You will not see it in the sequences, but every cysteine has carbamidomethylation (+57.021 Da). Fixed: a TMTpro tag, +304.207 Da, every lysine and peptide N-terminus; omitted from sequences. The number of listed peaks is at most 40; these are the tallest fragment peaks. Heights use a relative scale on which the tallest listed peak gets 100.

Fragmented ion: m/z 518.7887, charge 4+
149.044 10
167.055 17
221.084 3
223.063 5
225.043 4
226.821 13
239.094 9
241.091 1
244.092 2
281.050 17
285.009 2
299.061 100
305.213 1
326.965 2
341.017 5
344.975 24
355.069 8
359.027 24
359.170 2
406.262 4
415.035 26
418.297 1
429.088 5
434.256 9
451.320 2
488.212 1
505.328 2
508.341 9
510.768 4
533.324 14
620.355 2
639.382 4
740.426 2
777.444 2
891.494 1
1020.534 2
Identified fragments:
- 451.320: y1
- 508.341: y2
- 639.382: y3
- 740.426: y4
- 434.256: b1
- 533.324: b2
- 777.444: b4
- 891.494: b5
- 1020.534: b6
- 406.262: a1
- 505.328: a2
- 305.213: intact tag
Call: EVPFNEVNVTMGK, 99%
Bonds covered: 9 of 12
Protein: DNA-directed RNA polymerase subunit beta' (rpoC, Q6MJ10)
Organism: Bdellovibrio bacteriovorus
Measured neutral mass: 2071.126 Da

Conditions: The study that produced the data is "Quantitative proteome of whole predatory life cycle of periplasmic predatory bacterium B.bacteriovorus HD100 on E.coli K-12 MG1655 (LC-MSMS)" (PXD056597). Sample source (organism): Bdellovibrio bacteriovorus HD100. Sample conditions: strain: HD100 and K-12 MG1655; material: cell pellet; genotype: wild type; medium: Ca/HEPES buffer. Digestion protease: trypsin. The measurements were made on Orbitrap Fusion Lumos.